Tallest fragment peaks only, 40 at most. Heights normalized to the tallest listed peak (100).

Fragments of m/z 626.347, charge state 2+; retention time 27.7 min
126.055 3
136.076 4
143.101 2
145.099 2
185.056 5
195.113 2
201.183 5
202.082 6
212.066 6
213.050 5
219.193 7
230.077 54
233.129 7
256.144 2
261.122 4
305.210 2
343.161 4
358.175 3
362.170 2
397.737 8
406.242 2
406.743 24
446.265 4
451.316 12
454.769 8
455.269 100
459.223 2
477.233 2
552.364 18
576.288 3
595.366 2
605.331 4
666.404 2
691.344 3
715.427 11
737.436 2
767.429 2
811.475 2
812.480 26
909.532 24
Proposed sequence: DNLPPYTK(itraq8) 99%
Formula: C50[13C]7H90N13[15N]O17; Calculated mass: 1250.6814 Da; Intensity explained: 85%; Bonds covered: 6 of 7; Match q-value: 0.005; Measured neutral mass: 1250.679 Da
Peak assignments:
451.316 y1
552.364 y2
715.427 y3
812.480 y4
406.743 y4++
909.532 y5
455.269 y5++
230.077 b2
343.161 b3
397.737 y4-H2O++
446.265 y5-H2O++
212.066 b2-H2O
213.050 b2-NH3
202.082 a2
195.113 internal PP
233.129 internal PY-CO
261.122 internal PY
358.175 internal PPY
362.170 internal PYT
459.223 internal PPYT
136.076 imm. Y
305.210 cleaved tag

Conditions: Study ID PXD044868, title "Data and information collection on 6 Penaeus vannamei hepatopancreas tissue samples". The sample comes from Penaeus vannamei. Recorded for this sample: material: hepatopancreas; treatment: white spot syndrome virus infection; time: 12 h post infection. Proteins were proteolysed with trypsin. The peptides were measured on Q Exactive HF.